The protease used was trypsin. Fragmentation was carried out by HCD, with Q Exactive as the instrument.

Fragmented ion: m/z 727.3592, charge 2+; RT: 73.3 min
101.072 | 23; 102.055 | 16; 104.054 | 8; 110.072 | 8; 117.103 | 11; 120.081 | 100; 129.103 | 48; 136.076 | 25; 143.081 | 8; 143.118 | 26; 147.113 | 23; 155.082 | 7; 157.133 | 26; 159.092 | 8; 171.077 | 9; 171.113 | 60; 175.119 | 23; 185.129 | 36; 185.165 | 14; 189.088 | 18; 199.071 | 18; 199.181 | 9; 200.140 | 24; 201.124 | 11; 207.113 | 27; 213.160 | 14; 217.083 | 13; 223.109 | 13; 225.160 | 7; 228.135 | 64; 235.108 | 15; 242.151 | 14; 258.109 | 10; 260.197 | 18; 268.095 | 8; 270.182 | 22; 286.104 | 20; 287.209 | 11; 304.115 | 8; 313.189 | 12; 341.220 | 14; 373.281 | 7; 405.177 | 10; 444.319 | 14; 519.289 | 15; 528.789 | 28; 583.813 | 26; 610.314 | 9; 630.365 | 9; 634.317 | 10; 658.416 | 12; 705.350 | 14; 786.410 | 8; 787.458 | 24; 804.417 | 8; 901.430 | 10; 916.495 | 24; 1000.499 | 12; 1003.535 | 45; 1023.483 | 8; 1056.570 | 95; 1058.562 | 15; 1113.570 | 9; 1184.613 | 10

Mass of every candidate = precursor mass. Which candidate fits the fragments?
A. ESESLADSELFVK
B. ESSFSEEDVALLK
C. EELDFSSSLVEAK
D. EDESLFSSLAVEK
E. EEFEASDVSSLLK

B, sequence ESSFSEEDVALLK.

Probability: 99%
What each peak is:
102.055 → a1
120.081 → F immonium
129.103 → y1-H2O
147.113 → y1
189.088 → a2
199.071 → b2-H2O
217.083 → b2
260.197 → y2
286.104 → b3-H2O
304.115 → b3
373.281 → y3
444.319 → y4
610.314 → y11-H2O²⁺
658.416 → y6
787.458 → y7
916.495 → y8
1003.535 → y9